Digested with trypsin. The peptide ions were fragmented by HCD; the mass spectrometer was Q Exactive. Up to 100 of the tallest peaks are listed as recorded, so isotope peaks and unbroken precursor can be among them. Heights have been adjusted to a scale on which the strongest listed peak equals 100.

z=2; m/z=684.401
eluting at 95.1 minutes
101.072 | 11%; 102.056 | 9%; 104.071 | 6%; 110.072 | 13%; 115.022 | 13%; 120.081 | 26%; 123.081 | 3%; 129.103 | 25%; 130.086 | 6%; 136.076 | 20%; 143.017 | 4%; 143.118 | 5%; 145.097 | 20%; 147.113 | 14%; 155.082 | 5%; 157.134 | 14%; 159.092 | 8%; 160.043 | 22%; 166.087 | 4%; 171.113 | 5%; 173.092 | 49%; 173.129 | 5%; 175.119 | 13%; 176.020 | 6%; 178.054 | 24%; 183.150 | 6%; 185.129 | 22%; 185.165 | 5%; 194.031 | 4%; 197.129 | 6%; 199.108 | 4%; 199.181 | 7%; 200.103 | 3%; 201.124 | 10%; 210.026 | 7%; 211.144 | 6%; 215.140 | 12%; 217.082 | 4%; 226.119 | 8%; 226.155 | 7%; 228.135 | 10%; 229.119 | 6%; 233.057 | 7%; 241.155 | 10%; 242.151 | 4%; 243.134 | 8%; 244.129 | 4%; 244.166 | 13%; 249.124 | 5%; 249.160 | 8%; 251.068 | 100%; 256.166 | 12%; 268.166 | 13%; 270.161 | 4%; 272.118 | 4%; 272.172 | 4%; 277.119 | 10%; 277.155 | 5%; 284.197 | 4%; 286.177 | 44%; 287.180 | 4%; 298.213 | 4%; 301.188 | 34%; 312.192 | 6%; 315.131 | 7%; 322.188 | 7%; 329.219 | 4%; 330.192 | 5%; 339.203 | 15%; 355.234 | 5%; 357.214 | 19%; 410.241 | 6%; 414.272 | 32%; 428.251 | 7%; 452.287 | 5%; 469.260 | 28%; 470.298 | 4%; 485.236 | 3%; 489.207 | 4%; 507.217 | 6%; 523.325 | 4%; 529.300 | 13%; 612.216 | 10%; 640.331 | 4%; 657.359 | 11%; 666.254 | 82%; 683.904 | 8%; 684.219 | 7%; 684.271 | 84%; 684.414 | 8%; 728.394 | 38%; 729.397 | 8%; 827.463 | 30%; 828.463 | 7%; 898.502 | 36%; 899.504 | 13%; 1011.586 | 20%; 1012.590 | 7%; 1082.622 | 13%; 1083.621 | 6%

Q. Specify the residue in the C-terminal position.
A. K = lysine.

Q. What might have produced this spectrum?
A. TALALAVAQDLGPK
Confidence: confident

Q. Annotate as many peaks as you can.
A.
Q immonium: 101.07
y1-H2O: 129.10
y1-NH3: 130.09
a2: 145.10
y1: 147.11
b2-H2O: 155.08
b2: 173.09
y2-H2O: 226.16
internal-AVA: 242.15
y2: 244.17
internal-ALA: 256.17
b3-H2O: 268.17
internal-LAV: 284.20
b3: 286.18
b3+i: 287.18
internal-LAL: 298.21
y3: 301.19
internal-AQD: 315.13
a4: 329.22
b4-H2O: 339.20
internal-ALAV: 355.23
b4: 357.21
y4: 414.27
b5-H2O: 452.29
b5: 470.30
b6-H2O: 523.33
y5: 529.30
y6-NH3: 640.33
y6: 657.36
y7: 728.39
y7+i: 729.40
y8: 827.46
y8+i: 828.46
y9: 898.50
y9+i: 899.50
y10: 1011.59
y10+i: 1012.59
y11: 1082.62
y11+i: 1083.62

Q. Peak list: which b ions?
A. b2, b3, b4 and b5.